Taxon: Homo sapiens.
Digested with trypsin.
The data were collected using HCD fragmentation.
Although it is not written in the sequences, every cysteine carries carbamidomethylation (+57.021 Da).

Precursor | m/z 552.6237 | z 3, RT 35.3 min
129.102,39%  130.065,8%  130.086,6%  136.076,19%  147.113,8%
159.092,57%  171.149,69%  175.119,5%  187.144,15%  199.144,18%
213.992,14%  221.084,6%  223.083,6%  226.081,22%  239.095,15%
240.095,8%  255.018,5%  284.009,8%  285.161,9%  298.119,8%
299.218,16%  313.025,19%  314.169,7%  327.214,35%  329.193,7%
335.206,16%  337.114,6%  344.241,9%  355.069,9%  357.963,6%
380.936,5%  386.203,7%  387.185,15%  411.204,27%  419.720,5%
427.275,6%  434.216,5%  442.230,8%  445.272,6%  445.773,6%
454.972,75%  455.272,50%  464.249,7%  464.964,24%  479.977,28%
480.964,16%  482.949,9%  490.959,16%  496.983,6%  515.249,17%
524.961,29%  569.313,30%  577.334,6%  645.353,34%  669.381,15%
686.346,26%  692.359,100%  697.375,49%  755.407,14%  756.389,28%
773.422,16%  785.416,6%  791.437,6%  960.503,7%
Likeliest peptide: RAVQNQWQLQQEK
Match confidence: confident
Could also be: none found
Chemical formula: C71H114N24O22; Precursor mass error: -2.8 ppm; Bond coverage: 7 of 12; Observed mass: 1654.849 Da; Residues whose order the peaks leave open: R1-V3, L9-E12
Assigned peaks: y_1 (147.113), y_5 (645.353), y_6 (773.422), b_3 (327.214), b_4 (455.272), b_5 (569.313), b_5^2 (285.161), b_6 (697.375), b_7^2 (442.230), y_1-H2O (129.102), y_1-NH3 (130.086), y_3-H2O (386.203), y_3-NH3 (387.185), y_4-NH3 (515.249), y_6-H2O (755.407), y_6-NH3 (756.389), a_3 (299.218), a_4 (427.275), a_6 (669.381), immonium W (159.092)